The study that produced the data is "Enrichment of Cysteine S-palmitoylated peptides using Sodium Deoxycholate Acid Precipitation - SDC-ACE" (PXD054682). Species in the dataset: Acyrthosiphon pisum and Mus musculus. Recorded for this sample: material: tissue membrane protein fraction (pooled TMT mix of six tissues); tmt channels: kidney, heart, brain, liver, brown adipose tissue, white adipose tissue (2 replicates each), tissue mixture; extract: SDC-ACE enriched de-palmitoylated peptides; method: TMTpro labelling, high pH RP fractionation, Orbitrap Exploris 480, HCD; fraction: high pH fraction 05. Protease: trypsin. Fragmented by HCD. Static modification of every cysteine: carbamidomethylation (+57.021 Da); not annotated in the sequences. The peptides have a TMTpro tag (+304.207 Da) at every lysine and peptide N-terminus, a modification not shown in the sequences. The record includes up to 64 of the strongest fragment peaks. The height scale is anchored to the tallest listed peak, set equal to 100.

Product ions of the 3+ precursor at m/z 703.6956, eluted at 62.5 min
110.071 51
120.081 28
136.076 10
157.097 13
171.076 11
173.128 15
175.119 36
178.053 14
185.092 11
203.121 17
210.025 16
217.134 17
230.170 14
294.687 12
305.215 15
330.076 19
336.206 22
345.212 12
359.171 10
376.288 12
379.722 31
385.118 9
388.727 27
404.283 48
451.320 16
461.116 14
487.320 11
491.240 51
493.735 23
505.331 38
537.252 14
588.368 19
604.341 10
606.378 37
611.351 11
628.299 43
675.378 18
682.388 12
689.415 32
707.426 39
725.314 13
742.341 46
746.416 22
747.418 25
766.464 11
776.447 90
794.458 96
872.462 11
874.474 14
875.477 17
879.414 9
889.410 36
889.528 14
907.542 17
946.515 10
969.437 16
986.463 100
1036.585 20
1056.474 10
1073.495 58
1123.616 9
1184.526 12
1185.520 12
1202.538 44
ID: VTTTSIESPFNHGCVR
Match confidence: confident
PTMs: only the fixed ones
Chemical formula: C84[13C]7H146N24[15N]2O29S
Monoisotopic mass: 2108.0645 Da
Error: +0.2 ppm
Explained intensity: 72%
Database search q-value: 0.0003
From protein: Palmitoyltransferase ZDHHC17 (Zdhhc17, Q80TN5)
Position in protein: 577-592
Organism: Mus musculus
Observed mass: 2108.065 Da
Fragment assignments: y8 986.463, b5 794.458, b5-H2O 776.447, y9 1073.495, Imm-H 110.071, y4 491.240, b1 404.283, y6 742.341, y10 1202.538, y5 628.299, b4 707.426, b2 505.331, b3 606.378, y1 175.119, y7 889.410, b4-H2O 689.415, Imm-F 120.081, y8 2+ 493.735, b7 1036.585, b3-H2O 588.368, b6 907.542, y8-NH3 969.437, whole tag 305.215, b6-H2O 889.528, y9 2+ 537.252, y6-NH3 725.314, SP-CO internal 157.097, y10-NH3 1185.520, a1 376.288, y10-H2O 1184.526, SP internal 185.092, b2-H2O 487.320, a5 766.464, PFN internal 359.171, y9-NH3 1056.474, b8 1123.616